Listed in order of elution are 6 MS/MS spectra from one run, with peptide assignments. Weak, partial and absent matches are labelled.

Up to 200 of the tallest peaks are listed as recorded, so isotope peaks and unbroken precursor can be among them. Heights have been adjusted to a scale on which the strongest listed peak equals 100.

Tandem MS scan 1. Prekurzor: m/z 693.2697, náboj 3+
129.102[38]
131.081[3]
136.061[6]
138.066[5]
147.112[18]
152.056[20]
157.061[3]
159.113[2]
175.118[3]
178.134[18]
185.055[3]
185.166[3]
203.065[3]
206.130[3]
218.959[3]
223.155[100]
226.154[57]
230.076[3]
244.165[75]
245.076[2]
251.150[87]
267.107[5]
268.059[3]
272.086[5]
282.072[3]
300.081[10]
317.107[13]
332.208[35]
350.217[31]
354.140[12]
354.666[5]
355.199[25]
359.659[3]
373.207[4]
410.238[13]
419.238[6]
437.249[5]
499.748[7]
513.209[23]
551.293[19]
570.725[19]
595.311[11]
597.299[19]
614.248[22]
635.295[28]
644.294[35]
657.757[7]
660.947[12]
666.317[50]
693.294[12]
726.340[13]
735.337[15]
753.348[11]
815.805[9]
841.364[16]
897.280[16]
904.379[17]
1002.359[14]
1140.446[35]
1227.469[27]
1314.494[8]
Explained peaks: 147.112: y1, 244.165: y2, 373.207: y3, 597.299: y5, 726.340: y6, 841.364: y7, 251.150: b2, 350.217: b3, 437.249: b4, 551.293: b5, 666.317: b6, 753.348: b7, 129.102: y1-H2O, 226.154: y2-H2O, 355.199: y3-H2O, 354.666: y6-H2O^2, 513.209: y9-H3PO4^2, 1140.446: y10-H3PO4, 570.725: y10-H3PO4^2, 1227.469: y11-H3PO4, 1314.494: y12-H3PO4, 657.757: y12-H3PO4^2, 815.805: y15-H3PO4^2, 332.208: b3-H2O, 419.238: b4-H2O, 735.337: b7-H2O, 223.155: a2, 185.055: int. DS-H2O, 203.065: int. DS, 230.076: int. ND, 245.076: int. DE, 267.107: int. HE, 317.107: int. SND, 354.140: int. ESH
Call: HIVSNDSSDS[Phospho]DDESHEPK
Confidence: 0.98

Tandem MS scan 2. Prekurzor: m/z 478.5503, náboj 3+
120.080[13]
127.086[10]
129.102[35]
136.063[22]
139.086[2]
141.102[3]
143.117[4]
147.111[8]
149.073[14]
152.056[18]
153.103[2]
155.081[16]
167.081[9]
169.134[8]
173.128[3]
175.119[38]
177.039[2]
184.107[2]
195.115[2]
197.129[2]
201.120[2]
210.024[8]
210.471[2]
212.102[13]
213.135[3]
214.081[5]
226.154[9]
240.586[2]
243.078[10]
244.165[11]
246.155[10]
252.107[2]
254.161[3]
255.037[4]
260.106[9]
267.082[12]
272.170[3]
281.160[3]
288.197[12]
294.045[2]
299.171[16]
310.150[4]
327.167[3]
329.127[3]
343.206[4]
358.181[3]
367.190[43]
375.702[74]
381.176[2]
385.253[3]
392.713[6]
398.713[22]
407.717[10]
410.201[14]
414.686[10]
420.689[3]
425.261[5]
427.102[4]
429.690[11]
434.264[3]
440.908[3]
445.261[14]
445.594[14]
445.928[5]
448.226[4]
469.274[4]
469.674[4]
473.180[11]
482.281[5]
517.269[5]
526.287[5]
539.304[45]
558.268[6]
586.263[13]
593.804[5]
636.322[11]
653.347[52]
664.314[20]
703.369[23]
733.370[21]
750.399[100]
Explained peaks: 175.119: y1, 425.261: y3, 213.135: y3^2, 482.281: y4, 539.304: y5, 653.347: y6, 750.399: y7, 375.702: y7^2, 260.106: b2, 427.102: b3, 636.322: y6-NH3, 733.370: y7-NH3, 367.190: y7-NH3^2, 243.078: b2-NH3, 329.127: b3-H3PO4, 473.180: b5-H3PO4, 586.263: b6-H3PO4, 184.107: int. PN-CO, 212.102: int. PN, 252.107: int. GGH, 255.037: int. S[Phospho]S
Call: MQS[Phospho]SGIPNGGHIR
Confidence: 0.85
Also possible: MQSS[Phospho]GIPNGGHIR [0.10]
The fragments leave the site open.

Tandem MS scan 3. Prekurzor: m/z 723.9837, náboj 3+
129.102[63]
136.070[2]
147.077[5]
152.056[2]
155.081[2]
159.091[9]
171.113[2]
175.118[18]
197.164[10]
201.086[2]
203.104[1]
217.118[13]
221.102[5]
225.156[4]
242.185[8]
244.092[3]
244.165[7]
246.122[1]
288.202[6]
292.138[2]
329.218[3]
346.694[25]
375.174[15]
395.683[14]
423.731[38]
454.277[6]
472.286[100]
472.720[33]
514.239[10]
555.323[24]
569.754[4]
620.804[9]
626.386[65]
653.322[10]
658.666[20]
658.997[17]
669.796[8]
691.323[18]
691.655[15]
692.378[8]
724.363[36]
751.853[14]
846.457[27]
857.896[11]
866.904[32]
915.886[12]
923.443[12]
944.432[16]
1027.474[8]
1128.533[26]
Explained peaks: 175.118: y1, 288.202: y2, 472.286: y4, 395.683: y6^2, 944.432: y8, 472.720: y8^2, 242.185: b2, 329.218: b3, 454.277: y4-H2O, 555.323: y5-H3PO4, 692.378: y6-H3PO4, 346.694: y6-H3PO4^2, 846.457: y8-H3PO4, 423.731: y8-H3PO4^2, 915.886: y16-H3PO4^2, 225.156: b2-NH3, 1027.474: b9-H2O, 514.239: b9-H2O^2, 1128.533: b10-H3PO4, 691.323: prec-H3PO4^3, 155.081: int. PG, 201.086: int. AE, 244.092: int. DQ, 292.138: int. PGH, 159.091: imm. W, 691.655: prec-H3PO4^3+i
Call: KLSSWDQAET[Phospho]PGHT[Phospho]PSLR
Confidence: 0.80
Also possible: KLSS[Phospho]WDQAETPGHT[Phospho]PSLR [0.05]
The fragments leave the site open.

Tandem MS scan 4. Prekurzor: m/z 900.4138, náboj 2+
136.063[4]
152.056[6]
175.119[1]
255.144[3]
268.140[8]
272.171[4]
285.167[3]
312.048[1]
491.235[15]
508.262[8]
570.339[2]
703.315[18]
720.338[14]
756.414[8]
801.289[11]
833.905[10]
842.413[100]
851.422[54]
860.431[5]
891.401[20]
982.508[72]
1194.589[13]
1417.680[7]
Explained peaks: 175.119: y1, 272.171: y2, 570.339: y5, 756.414: y6, 982.508: y8, 1194.589: y10, 285.167: b2, 255.144: y2-NH3, 1417.680: y13-H3PO4, 268.140: b2-NH3, 508.262: b5-H3PO4, 720.338: b7-H3PO4, 801.289: b7-NH3, 851.422: prec-H3PO4^2, 891.401: prec-H2O^2
Call: QRPGS[Phospho]PDPEWGLQPR
Confidence: 0.99

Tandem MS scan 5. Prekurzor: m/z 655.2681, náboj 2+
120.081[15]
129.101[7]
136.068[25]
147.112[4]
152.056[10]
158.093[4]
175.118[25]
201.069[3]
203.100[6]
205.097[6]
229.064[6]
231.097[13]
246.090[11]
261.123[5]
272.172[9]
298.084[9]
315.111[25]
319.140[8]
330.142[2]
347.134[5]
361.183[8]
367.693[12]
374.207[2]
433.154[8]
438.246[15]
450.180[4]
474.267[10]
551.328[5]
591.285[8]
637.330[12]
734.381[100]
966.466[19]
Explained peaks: 175.118: y1, 361.183: y3, 474.267: y4, 637.330: y5, 734.381: y6, 367.693: y6^2, 246.090: b2, 158.093: y1-NH3, 966.466: y8-H3PO4, 229.064: b2-NH3, 315.111: b3-H3PO4, 261.123: int. YP, 374.207: int. PYL
Call: MNS[Phospho]YPYLADR
Confidence: 0.99

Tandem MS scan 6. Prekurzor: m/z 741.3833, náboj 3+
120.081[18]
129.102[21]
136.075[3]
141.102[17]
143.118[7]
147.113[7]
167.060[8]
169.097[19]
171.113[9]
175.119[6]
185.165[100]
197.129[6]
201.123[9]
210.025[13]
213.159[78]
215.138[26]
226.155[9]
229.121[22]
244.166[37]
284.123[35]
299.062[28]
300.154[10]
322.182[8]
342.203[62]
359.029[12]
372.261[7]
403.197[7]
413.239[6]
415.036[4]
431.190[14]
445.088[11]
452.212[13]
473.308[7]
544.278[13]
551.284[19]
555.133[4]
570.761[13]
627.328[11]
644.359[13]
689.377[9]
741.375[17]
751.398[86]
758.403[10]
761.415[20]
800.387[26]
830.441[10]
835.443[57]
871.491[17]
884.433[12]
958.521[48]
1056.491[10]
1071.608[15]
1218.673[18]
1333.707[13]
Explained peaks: 147.113: y1, 244.166: y2, 372.261: y3, 473.308: y4, 689.377: y6, 1056.491: y9, 800.387: y14^2, 884.433: y16^2, 213.159: b2, 342.203: b3, 129.102: y1-H2O, 226.155: y2-H2O, 758.403: y7-H3PO4, 871.491: y8-H3PO4, 958.521: y9-H3PO4, 1071.608: y10-H3PO4, 1218.673: y11-H3PO4, 1333.707: y12-H3PO4, 751.398: y14-H3PO4^2, 835.443: y16-H3PO4^2, 185.165: a2, 141.102: int. PA-CO, 169.097: int. PA, 201.123: int. LS, 229.121: int. VE, 284.123: int. PAD, 431.190: int. PADF, 452.212: int. PAPAD, 544.278: int. PADFL, 120.081: imm. F
Call: IVELPAPADFLSLS[Phospho]SETKPK
Confidence: 0.85
Also possible: IVELPAPADFLSLSS[Phospho]ETKPK [0.15]
The fragments leave the site open.

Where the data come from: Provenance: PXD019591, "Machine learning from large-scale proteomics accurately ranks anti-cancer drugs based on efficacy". Taxon: Homo sapiens. Proteomic and phosphoproteomic profiling of a panel of AML, esophageal and hepatocellular carcinoma cell lines, each grown in three independent cultures, to train a machine learning model that ranks anti-cancer drugs by efficacy. Runs are basal profiles without drug treatment. Protease: trypsin. Spectra from Q Exactive Plus.